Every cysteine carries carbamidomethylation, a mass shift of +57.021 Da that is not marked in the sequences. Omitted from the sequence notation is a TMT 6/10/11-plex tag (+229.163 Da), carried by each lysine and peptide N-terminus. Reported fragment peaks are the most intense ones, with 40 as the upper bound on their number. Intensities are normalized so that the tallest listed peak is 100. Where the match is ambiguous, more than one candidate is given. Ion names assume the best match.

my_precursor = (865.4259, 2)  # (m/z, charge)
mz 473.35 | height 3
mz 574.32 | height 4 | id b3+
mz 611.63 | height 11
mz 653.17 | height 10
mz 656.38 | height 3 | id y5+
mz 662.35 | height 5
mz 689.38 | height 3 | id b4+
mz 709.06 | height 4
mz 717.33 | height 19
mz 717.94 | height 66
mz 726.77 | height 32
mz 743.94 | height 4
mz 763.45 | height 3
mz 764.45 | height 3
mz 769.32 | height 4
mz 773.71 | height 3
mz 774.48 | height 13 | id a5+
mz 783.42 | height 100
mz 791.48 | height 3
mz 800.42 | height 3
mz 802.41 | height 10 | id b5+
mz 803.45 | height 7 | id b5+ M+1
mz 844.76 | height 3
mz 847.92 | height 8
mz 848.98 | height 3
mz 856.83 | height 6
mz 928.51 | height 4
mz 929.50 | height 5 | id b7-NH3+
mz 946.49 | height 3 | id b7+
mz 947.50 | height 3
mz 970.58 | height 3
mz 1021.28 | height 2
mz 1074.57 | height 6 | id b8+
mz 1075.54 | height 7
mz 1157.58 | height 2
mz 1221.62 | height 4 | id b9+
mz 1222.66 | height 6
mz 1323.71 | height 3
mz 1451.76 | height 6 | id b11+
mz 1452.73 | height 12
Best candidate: QSEDLGSQFTEIF (confidence 90%)
PTMs: only the fixed ones | Formula: C74[13C]4H117N16[15N]O27 | Cleavages seen: 7 of 12 | Protein: General vesicular transport factor p115 (Uso1, P41542) | Organism: Rattus norvegicus | Neutral mass: 1728.837 Da | Residues whose order the peaks leave open: Q1-E3, G6-S7, T10-E11, I12-F13

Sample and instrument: Taxon: Rattus norvegicus. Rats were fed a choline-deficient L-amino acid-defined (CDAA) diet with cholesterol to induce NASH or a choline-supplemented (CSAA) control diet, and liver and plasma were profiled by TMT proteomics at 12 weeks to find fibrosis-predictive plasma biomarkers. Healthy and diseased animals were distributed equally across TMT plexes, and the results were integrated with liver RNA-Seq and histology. Conditions of this sample: strain: Han Wistar (RjHan:WI); time: 12 weeks on diet; diet: CDAA and CSAA animals mixed in one TMT plex. Cleaved with trypsin. Mass spectrometer Orbitrap Fusion Lumos, fragmentation CID. Expect fragment mass errors of up to 0.5 m/z.